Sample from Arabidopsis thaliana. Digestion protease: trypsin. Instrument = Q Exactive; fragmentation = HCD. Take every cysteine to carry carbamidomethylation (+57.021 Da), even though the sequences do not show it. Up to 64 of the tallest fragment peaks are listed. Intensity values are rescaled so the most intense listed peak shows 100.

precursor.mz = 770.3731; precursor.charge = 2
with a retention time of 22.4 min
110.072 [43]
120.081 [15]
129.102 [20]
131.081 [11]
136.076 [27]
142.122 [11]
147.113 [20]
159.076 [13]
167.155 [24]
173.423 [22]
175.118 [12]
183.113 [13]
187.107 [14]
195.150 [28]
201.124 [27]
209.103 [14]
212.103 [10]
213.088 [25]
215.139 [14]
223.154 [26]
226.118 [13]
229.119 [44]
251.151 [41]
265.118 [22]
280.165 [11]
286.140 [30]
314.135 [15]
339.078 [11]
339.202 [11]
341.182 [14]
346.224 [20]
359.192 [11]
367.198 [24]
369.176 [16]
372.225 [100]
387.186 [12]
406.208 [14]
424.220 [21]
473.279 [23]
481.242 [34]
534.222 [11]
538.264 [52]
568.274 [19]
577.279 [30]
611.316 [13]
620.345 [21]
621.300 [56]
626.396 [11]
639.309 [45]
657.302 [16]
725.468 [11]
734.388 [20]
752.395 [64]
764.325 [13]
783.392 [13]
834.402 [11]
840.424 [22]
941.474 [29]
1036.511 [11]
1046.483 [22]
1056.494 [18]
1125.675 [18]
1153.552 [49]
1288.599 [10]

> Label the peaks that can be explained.
mz,ion
120.081,F immonium
129.102,y1-H2O+
136.076,Y immonium
147.113,y1+
201.124,a2+
226.118,PGA internal
229.119,b2+
286.140,b3+
314.135,TPD internal
359.192,a4+
369.176,b4-H2O+
372.225,y4+
387.186,b4+
473.279,y5+
534.222,PDTGY internal
568.274,y11-H2O++
577.279,y11++
620.345,y6+
783.392,y7+
840.424,y8+
941.474,y9+
1056.494,y10+
1153.552,y11+

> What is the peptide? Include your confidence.
LDGTPDTGYFTPGAK
How sure: 0.99
Not ruled out: none found